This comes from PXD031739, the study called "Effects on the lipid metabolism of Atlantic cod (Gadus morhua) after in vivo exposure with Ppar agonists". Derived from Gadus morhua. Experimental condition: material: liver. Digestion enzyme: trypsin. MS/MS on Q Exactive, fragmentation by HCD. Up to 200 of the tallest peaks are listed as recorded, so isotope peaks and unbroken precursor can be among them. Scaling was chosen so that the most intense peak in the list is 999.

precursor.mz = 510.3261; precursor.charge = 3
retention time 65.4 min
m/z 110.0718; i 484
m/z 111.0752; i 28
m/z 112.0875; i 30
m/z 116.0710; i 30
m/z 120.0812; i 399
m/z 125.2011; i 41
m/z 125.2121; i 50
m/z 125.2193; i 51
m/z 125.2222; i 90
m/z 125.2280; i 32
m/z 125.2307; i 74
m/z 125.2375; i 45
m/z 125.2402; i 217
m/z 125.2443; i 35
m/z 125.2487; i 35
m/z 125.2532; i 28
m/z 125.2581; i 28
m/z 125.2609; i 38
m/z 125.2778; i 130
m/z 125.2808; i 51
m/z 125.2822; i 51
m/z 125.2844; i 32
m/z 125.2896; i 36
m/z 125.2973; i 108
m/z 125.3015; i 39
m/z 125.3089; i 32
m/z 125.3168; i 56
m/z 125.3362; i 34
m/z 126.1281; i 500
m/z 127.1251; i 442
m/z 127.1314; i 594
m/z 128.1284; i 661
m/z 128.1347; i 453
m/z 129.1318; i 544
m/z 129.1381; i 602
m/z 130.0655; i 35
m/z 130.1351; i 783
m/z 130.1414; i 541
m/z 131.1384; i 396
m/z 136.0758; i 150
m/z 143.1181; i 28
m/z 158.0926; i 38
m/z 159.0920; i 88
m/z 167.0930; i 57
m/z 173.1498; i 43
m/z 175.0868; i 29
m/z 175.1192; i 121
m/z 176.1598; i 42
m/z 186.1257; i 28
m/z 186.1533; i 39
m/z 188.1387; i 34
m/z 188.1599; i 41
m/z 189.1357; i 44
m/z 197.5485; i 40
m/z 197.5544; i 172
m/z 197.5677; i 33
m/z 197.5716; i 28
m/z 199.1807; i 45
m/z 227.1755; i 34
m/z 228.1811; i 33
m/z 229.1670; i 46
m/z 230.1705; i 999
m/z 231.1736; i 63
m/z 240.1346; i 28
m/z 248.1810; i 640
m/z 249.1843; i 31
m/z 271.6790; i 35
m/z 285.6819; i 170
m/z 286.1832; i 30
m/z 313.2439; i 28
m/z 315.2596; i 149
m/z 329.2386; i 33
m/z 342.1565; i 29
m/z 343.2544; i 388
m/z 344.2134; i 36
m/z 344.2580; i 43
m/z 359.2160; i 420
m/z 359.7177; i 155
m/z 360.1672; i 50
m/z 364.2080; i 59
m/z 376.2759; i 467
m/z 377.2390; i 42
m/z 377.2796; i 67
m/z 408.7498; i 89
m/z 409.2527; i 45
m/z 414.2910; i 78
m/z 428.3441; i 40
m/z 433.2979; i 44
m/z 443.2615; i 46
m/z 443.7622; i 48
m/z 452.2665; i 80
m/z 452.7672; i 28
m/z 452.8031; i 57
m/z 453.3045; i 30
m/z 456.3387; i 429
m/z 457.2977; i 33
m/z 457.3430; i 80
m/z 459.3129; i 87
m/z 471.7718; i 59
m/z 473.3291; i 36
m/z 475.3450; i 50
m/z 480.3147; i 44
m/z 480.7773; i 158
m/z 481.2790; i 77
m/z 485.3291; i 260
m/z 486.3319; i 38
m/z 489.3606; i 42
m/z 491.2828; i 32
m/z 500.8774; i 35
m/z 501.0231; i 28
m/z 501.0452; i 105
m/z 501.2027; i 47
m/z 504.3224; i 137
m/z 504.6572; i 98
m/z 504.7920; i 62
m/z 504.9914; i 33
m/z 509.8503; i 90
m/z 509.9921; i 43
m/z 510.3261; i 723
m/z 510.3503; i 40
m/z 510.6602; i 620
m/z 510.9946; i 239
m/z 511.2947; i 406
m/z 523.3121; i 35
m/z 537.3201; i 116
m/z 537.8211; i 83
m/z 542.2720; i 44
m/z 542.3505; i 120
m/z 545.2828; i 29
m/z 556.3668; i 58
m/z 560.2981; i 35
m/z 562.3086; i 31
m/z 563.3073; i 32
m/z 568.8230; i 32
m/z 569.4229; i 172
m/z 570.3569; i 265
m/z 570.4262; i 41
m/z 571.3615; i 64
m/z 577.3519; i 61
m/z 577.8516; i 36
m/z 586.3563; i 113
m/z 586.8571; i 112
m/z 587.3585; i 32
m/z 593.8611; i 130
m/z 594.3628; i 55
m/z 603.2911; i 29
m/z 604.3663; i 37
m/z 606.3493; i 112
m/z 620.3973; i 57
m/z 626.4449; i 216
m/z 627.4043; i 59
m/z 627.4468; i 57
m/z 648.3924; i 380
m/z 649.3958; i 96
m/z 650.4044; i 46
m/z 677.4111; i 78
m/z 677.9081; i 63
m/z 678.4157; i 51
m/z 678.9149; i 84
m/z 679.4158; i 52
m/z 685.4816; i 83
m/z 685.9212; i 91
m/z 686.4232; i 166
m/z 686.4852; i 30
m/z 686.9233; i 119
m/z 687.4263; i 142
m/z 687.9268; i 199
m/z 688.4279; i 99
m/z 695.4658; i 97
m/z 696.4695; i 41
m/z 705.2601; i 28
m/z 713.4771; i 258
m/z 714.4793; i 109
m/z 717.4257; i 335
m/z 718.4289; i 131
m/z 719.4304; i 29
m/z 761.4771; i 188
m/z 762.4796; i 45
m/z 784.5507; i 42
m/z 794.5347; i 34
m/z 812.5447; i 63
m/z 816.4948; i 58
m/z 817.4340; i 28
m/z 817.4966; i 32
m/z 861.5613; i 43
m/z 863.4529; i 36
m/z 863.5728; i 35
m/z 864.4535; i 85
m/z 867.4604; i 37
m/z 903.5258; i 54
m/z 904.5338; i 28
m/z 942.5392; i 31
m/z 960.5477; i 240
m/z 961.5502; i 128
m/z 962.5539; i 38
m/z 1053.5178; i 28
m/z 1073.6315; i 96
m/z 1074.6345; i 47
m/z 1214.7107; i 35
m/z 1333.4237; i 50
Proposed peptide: [TMT6plex]-LLIGSVFH[Carbamidomethyl]K[TMT6plex]
Confidence: good, 90%
Molecular formula: C67[13C]8H123N15[15N]2O16; Monoisotopic mass: 1527.9543 Da; Intensity explained: 65%; Bond coverage: 8 of 8; Organism: Gadus morhua; Neutral mass: 1527.956 Da
Peak identities:
  230.17 whole tag
  130.14 reporter
  510.33 prec(3+)
  128.13 reporter
  510.66 prec(3+) isotope
  129.14 reporter
  127.13 reporter
  129.13 reporter
  130.14 reporter
  126.13 reporter
  110.07 imm H
  376.28 y1
  128.13 reporter
  127.13 reporter
  456.34 b2
  359.22 y3(2+)
  120.08 imm F
  131.14 reporter
  343.25 b1
  717.43 y3
  570.36 y2
  713.48 b5
  960.55 y6
  510.99 prec(3+) 2nd isotope
  626.44 b4
  569.42 b3
  285.68 y2(2+)
  480.78 y6(2+)
  359.72 y3(2+) isotope
  315.26 a1
  504.32 prec-18(3+)
  718.43 y3 isotope
  593.86 y8(2+)
  961.55 y6 isotope
  537.32 y7(2+)
  714.48 b5 isotope
  504.66 prec-18(3+) isotope
  695.47 b5-18
  1073.63 y7
  408.75 y4(2+)
  537.82 y7(2+) isotope
  685.48 a5
  452.27 y5(2+)
  457.34 b2 isotope
  481.28 y6(2+) isotope
  377.28 y1 isotope
  571.36 y2 isotope
  231.17 whole tag isotope
  812.54 b6
  577.35 b8(2+)
  471.77 y6-18(2+)
  816.49 y4
  627.45 b4 isotope
  594.36 y8(2+) isotope
  903.53 y5
  443.76 y5-18(2+) isotope
  1074.63 y7 isotope
  443.26 y5-18(2+)
  199.18 int. LI-28
  409.25 y4(2+) isotope
  344.26 b1 isotope
  784.55 a6
  696.47 b5-18 isotope
  570.43 b3 isotope
  428.34 a2
  962.55 y6 2nd isotope
  577.85 b8(2+) isotope
  794.53 b6-18
  227.18 int. LI
  504.99 prec-18(3+) 2nd isotope
  817.50 y4 isotope
  942.54 y6-18
  286.18 y2(2+) isotope
  686.49 a5 isotope
  342.16 int. FH[Carbamidomethyl]
  719.43 y3 2nd isotope
  904.53 y5 isotope
  111.08 imm H isotope
  452.77 y5(2+) isotope